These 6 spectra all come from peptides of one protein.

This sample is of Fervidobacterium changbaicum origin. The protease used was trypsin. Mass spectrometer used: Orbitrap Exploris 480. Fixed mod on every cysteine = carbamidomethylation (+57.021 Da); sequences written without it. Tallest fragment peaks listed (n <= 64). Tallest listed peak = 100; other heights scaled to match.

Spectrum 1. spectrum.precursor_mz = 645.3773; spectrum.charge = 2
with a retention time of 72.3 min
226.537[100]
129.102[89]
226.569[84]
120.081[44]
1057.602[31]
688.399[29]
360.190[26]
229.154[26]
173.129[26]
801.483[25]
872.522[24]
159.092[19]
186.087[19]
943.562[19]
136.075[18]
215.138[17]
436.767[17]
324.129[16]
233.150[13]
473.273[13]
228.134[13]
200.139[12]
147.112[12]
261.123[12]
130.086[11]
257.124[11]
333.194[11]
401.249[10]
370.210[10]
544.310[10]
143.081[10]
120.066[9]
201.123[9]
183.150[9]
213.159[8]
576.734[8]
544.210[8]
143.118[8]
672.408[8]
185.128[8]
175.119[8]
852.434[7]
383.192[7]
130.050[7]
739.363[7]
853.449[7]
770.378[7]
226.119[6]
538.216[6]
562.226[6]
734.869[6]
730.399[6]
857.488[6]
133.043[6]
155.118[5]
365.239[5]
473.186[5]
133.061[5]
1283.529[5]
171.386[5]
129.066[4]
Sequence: SLKPYVLAANLT
Certainty: 99%
Next best: none in contention
Peak annotations:
226.537[100] [?]
129.102[89] [?]
226.569[84] [?]
120.081[44] [?]
1057.602[31] [b10]
688.399[29] [b6]
360.190[26] [int(PYV)]
229.154[26] [?]
173.129[26] [a2]
801.483[25] [b7]
872.522[24] [b8]
159.092[19] [?]
186.087[19] [?]
943.562[19] [b9]
136.075[18] [imm. Y]
215.138[17] [y2-H2O]
436.767[17] [b8++]
324.129[16] [?]
233.150[13] [y2]
473.273[13] [int(PYVL)]
228.134[13] [?]
200.139[12] [?]
147.112[12] [?]
261.123[12] [?]
130.086[11] [?]
257.124[11] [int(AAN)]
333.194[11] [?]
401.249[10] [b7++]
370.210[10] [int(LAAN)]
544.310[10] [int(PYVLA)]
143.081[10] [?]
120.066[9] [y1]
201.123[9] [b2]
183.150[9] [?]
213.159[8] [?]
576.734[8] [?]
544.210[8] [?]
143.118[8] [?]
672.408[8] [?]
185.128[8] [?]
175.119[8] [?]
852.434[7] [?]
383.192[7] [?]
130.050[7] [?]
739.363[7] [?]
853.449[7] [?]
770.378[7] [?]
226.119[6] [?]
538.216[6] [?]
562.226[6] [?]
734.869[6] [?]
730.399[6] [?]
857.488[6] [?]
133.043[6] [?]
155.118[5] [?]
365.239[5] [?]
473.186[5] [?]
133.061[5] [?]
1283.529[5] [?]
171.386[5] [?]
129.066[4] [?]

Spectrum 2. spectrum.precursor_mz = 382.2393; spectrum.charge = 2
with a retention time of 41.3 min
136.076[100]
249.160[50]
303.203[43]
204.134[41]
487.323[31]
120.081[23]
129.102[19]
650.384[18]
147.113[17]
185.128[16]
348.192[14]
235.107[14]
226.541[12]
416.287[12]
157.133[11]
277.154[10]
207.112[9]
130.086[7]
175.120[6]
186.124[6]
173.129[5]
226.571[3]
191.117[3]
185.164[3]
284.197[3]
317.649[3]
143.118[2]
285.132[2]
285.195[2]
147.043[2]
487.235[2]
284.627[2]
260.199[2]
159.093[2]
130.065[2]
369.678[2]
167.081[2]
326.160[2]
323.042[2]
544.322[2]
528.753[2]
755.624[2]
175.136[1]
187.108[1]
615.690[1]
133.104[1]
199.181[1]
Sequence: LYAIVGK
Certainty: 99%
Next best: none in contention
Peak annotations:
136.076[100] [imm. Y]
249.160[50] [a2]
303.203[43] [y3]
204.134[41] [y2]
487.323[31] [y5]
120.081[23] [?]
129.102[19] [y1-H2O]
650.384[18] [y6]
147.113[17] [y1]
185.128[16] [int(AI)]
348.192[14] [b3]
235.107[14] [int(YA)]
226.541[12] [?]
416.287[12] [y4]
157.133[11] [int(AI-CO)]
277.154[10] [b2]
207.112[9] [int(YA-CO)]
130.086[7] [y1-NH3]
175.120[6] [?]
186.124[6] [y2-H2O]
173.129[5] [?]
226.571[3] [?]
191.117[3] [?]
185.164[3] [?]
284.197[3] [int(AIV)]
317.649[3] [?]
143.118[2] [?]
285.132[2] [?]
285.195[2] [?]
147.043[2] [?]
487.235[2] [?]
284.627[2] [?]
260.199[2] [?]
159.093[2] [?]
130.065[2] [?]
369.678[2] [?]
167.081[2] [?]
326.160[2] [?]
323.042[2] [?]
544.322[2] [?]
528.753[2] [?]
755.624[2] [?]
175.136[1] [?]
187.108[1] [y2-NH3]
615.690[1] [?]
133.104[1] [?]
199.181[1] [?]

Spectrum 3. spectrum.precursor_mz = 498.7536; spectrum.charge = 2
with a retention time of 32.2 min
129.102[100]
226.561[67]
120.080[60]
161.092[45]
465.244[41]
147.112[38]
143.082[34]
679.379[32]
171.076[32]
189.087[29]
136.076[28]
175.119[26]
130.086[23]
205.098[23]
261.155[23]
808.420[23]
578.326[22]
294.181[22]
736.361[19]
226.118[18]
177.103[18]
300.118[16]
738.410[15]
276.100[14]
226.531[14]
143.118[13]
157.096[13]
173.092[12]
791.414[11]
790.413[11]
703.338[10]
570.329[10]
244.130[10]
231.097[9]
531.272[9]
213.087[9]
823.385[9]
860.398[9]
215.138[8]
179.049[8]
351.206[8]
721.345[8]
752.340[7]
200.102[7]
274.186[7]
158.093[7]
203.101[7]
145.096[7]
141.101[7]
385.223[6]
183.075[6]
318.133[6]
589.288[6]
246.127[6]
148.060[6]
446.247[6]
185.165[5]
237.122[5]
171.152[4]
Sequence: STETIGFNK
Certainty: 99%
Next best: none in contention
Peak annotations:
129.102[100] [y1-H2O]
226.561[67] [?]
120.080[60] [imm. F]
161.092[45] [a2]
465.244[41] [y4]
147.112[38] [y1]
143.082[34] [?]
679.379[32] [y6]
171.076[32] [b2-H2O]
189.087[29] [b2]
136.076[28] [?]
175.119[26] [?]
130.086[23] [y1-NH3]
205.098[23] [int(GF)]
261.155[23] [y2]
808.420[23] [y7]
578.326[22] [y5]
294.181[22] [?]
736.361[19] [b7]
226.118[18] [?]
177.103[18] [int(GF-CO)]
300.118[16] [b3-H2O]
738.410[15] [?]
276.100[14] [?]
226.531[14] [?]
143.118[13] [?]
157.096[13] [?]
173.092[12] [?]
791.414[11] [?]
790.413[11] [y7-H2O]
703.338[10] [?]
570.329[10] [?]
244.130[10] [y2-NH3]
231.097[9] [int(TE)]
531.272[9] [?]
213.087[9] [int(TE-H2O)]
823.385[9] [?]
860.398[9] [?]
215.138[8] [int(TI)]
179.049[8] [?]
351.206[8] [?]
721.345[8] [?]
752.340[7] [?]
200.102[7] [?]
274.186[7] [?]
158.093[7] [?]
203.101[7] [int(TE-CO)]
145.096[7] [?]
141.101[7] [?]
385.223[6] [?]
183.075[6] [?]
318.133[6] [b3]
589.288[6] [b6]
246.127[6] [?]
148.060[6] [?]
446.247[6] [?]
185.165[5] [?]
237.122[5] [?]
171.152[4] [?]

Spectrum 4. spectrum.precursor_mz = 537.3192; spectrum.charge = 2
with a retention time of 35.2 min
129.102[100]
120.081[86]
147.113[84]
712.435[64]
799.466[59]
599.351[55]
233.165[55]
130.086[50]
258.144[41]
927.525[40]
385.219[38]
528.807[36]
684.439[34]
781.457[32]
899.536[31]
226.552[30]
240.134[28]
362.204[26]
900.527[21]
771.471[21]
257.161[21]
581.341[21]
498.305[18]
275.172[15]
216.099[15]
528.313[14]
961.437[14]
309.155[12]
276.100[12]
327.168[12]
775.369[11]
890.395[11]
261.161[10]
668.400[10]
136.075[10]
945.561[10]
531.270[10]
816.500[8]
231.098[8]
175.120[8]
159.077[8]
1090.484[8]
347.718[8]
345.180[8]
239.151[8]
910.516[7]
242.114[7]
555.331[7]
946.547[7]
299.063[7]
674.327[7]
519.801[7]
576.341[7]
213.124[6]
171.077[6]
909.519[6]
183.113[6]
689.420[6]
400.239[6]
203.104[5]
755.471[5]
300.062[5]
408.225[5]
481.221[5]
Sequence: RIDITLSQK
Certainty: 99%
Next best: none in contention
Peak annotations:
129.102[100] [y1-H2O]
120.081[86] [?]
147.113[84] [y1]
712.435[64] [b6]
799.466[59] [b7]
599.351[55] [b5]
233.165[55] [?]
130.086[50] [y1-NH3]
258.144[41] [y2-NH3]
927.525[40] [b8]
385.219[38] [b3]
528.807[36] [precursor-NH3++]
684.439[34] [a6]
781.457[32] [b7-H2O]
899.536[31] [a8]
226.552[30] [?]
240.134[28] [?]
362.204[26] [y3]
900.527[21] [?]
771.471[21] [a7]
257.161[21] [y2-H2O]
581.341[21] [b5-H2O]
498.305[18] [b4]
275.172[15] [y2]
216.099[15] [int(SQ)]
528.313[14] [precursor-H2O++]
961.437[14] [?]
309.155[12] [?]
276.100[12] [?]
327.168[12] [?]
775.369[11] [?]
890.395[11] [?]
261.161[10] [?]
668.400[10] [?]
136.075[10] [?]
945.561[10] [?]
531.270[10] [?]
816.500[8] [?]
231.098[8] [?]
175.120[8] [?]
159.077[8] [?]
1090.484[8] [?]
347.718[8] [b6-H2O++]
345.180[8] [y3-NH3]
239.151[8] [?]
910.516[7] [?]
242.114[7] [?]
555.331[7] [?]
946.547[7] [?]
299.063[7] [?]
674.327[7] [?]
519.801[7] [?]
576.341[7] [y5]
213.124[6] [?]
171.077[6] [?]
909.519[6] [b8-H2O]
183.113[6] [?]
689.420[6] [y6]
400.239[6] [b7++]
203.104[5] [?]
755.471[5] [?]
300.062[5] [?]
408.225[5] [?]
481.221[5] [?]

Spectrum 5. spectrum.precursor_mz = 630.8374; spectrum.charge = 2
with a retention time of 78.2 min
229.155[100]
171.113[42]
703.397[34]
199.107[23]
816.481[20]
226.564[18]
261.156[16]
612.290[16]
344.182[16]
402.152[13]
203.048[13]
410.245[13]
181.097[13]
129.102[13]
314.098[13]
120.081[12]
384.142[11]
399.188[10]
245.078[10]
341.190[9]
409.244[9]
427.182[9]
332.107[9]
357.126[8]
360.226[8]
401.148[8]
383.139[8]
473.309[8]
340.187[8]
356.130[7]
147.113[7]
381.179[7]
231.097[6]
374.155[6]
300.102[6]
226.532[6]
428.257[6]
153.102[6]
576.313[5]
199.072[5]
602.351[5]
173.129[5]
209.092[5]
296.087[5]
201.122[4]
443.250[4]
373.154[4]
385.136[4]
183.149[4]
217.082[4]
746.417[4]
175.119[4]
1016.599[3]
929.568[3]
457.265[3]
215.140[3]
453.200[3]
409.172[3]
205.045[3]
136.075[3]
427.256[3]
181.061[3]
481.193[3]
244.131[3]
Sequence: EDSLITELVNK
Certainty: 99%
Next best: none in contention
Peak annotations:
229.155[100] [?]
171.113[42] [?]
703.397[34] [y6]
199.107[23] [?]
816.481[20] [y7]
226.564[18] [?]
261.156[16] [y2]
612.290[16] [?]
344.182[16] [int(ITE)]
402.152[13] [?]
203.048[13] [?]
410.245[13] [?]
181.097[13] [?]
129.102[13] [y1-H2O]
314.098[13] [b3-H2O]
120.081[12] [?]
384.142[11] [?]
399.188[10] [?]
245.078[10] [b2]
341.190[9] [?]
409.244[9] [?]
427.182[9] [b4-H2O]
332.107[9] [b3]
357.126[8] [?]
360.226[8] [y3]
401.148[8] [?]
383.139[8] [?]
473.309[8] [y4]
340.187[8] [?]
356.130[7] [?]
147.113[7] [y1]
381.179[7] [?]
231.097[6] [?]
374.155[6] [?]
300.102[6] [?]
226.532[6] [?]
428.257[6] [?]
153.102[6] [?]
576.313[5] [?]
199.072[5] [?]
602.351[5] [y5]
173.129[5] [?]
209.092[5] [?]
296.087[5] [?]
201.122[4] [?]
443.250[4] [int(TELV)]
373.154[4] [?]
385.136[4] [?]
183.149[4] [?]
217.082[4] [a2]
746.417[4] [?]
175.119[4] [?]
1016.599[3] [y9]
929.568[3] [y8]
457.265[3] [int(LITE)]
215.140[3] [?]
453.200[3] [?]
409.172[3] [?]
205.045[3] [?]
136.075[3] [?]
427.256[3] [?]
181.061[3] [?]
481.193[3] [?]
244.131[3] [y2-NH3]

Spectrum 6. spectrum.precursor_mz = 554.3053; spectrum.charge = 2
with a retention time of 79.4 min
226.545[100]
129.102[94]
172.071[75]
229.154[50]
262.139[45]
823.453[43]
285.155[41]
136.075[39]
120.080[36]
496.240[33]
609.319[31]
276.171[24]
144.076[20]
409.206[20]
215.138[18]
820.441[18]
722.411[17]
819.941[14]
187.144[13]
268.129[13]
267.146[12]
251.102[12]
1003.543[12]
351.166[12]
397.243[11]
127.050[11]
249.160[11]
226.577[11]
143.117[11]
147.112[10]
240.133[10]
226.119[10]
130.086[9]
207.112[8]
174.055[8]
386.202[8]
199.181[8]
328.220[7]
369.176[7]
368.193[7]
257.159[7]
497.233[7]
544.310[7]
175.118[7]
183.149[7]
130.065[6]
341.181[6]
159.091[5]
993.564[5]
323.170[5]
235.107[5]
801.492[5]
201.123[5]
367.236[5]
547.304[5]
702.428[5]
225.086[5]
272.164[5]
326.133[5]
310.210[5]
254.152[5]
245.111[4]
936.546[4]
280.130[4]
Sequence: NGLTLLSFKD
Certainty: 99%
Next best: none in contention
Peak annotations:
226.545[100] [?]
129.102[94] [?]
172.071[75] [b2]
229.154[50] [?]
262.139[45] [y2]
823.453[43] [y7]
285.155[41] [b3]
136.075[39] [?]
120.080[36] [imm. F]
496.240[33] [y4]
609.319[31] [y5]
276.171[24] [int(FK)]
144.076[20] [a2]
409.206[20] [y3]
215.138[18] [int(LT)]
820.441[18] [?]
722.411[17] [y6]
819.941[14] [?]
187.144[13] [int(LT-CO)]
268.129[13] [b3-NH3]
267.146[12] [b3-H2O]
251.102[12] [?]
1003.543[12] [?]
351.166[12] [?]
397.243[11] [?]
127.050[11] [?]
249.160[11] [?]
226.577[11] [?]
143.117[11] [?]
147.112[10] [?]
240.133[10] [?]
226.119[10] [?]
130.086[9] [?]
207.112[8] [int(SF-CO)]
174.055[8] [?]
386.202[8] [b4]
199.181[8] [?]
328.220[7] [int(LTL)]
369.176[7] [b4-NH3]
368.193[7] [b4-H2O]
257.159[7] [a3]
497.233[7] [?]
544.310[7] [?]
175.118[7] [?]
183.149[7] [?]
130.065[6] [?]
341.181[6] [?]
159.091[5] [?]
993.564[5] [y9]
323.170[5] [?]
235.107[5] [int(SF)]
801.492[5] [?]
201.123[5] [int(LS)]
367.236[5] [?]
547.304[5] [?]
702.428[5] [?]
225.086[5] [?]
272.164[5] [?]
326.133[5] [?]
310.210[5] [int(LTL-H2O)]
254.152[5] [?]
245.111[4] [y2-NH3]
936.546[4] [y8]
280.130[4] [?]

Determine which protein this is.
LysM peptidoglycan-binding domain-containing protein (CBS1_02480, A0ABX5QQW4).

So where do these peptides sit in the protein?
SLKPYVLAANLT (133-144), RIDITLSQK (273-281), STETIGFNK (328-336), EDSLITELVNK (342-352), LYAIVGK (385-391), NGLTLLSFKD (411-420).

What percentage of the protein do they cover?
Residues covered: 58; residues in the protein: 600; coverage: 10%.